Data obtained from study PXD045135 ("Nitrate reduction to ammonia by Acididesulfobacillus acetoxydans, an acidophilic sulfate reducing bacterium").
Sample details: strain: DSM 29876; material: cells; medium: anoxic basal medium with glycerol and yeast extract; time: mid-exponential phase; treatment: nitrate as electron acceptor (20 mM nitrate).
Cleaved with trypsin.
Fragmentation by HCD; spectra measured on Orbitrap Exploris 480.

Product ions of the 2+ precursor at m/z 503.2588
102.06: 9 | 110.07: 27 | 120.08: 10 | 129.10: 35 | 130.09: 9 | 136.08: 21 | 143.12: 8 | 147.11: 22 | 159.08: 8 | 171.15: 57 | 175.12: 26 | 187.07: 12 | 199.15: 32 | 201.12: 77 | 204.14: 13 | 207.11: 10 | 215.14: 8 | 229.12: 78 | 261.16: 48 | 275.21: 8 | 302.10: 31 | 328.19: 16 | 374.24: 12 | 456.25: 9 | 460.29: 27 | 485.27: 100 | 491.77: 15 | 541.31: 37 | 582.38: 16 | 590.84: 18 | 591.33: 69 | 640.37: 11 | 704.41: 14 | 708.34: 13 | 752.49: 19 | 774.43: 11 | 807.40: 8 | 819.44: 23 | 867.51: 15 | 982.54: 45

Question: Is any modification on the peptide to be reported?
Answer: No, nothing to report.

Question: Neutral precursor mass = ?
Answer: From (m/z − 1.00728) × 2 we get 1004.503 Da.

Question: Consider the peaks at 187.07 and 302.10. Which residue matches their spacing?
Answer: They sit 115.03 apart, and that matches aspartate (D) (residue mass 115.03).

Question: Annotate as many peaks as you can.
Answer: 175.12 y(1) | 460.29 y(4) | 591.33 y(5) | 704.41 y(6) | 819.44 y(7) | 187.07 b(2) | 302.10 b(3) | 159.08 a(2)

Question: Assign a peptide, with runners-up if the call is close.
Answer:
1) ADDIMTAIR (high)
Another precursor seems to contribute: VEVVVDDGIAHVKK/3 at m/z 503.29, with 147.11 y(1) | 229.12 b(2) | 275.21 y(2) | 328.19 b(3) | 582.38 y(5) | 867.51 y(8) | 982.54 y(9)